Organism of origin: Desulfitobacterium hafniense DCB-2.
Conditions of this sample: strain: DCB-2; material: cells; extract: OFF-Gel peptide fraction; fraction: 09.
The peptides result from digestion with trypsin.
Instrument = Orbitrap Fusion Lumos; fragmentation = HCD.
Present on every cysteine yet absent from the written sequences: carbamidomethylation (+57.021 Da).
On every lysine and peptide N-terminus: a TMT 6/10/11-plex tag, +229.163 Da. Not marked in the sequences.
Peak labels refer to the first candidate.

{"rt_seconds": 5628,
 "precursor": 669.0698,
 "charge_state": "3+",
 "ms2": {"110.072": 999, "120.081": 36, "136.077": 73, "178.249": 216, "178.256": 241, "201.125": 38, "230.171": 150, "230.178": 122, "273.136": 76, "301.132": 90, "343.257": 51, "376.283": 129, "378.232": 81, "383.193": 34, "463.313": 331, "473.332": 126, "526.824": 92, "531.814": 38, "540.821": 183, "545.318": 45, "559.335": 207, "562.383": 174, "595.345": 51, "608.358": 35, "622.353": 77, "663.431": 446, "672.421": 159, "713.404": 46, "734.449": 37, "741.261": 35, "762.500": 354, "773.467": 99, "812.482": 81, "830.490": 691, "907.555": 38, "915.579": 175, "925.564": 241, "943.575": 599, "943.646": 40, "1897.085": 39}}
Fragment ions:
y1+ 376.283
y2+ 463.313
y3+ 562.383
y4+ 663.431
y5+ 762.500
y6+ 925.564
y7++ 531.814
b1+ 343.257
b3+ 559.335
b4+ 672.421
b5+ 773.467
b6+ 830.490
b7+ 943.575
b8++ 540.821
b9++ 622.353
y6-H2O+ 907.555
y9-NH3++ 608.358
b6-H2O+ 812.482
b11-H2O++ 713.404
a7+ 915.579
VT internal 201.125
HY-CO internal 273.136
HY internal 301.132
immonium H 110.072
immonium Y 136.077
intact tag 230.171
Possible peptides: {"ISEITGLHYVTVSK": "near certain, 99%"}
Formula: C86[13C]8H155N19[15N]2O26 | Precursor error: +10.7 ppm | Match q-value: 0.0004 | Species: Desulfitobacterium hafniense | Stretches of unproven order: S2-E3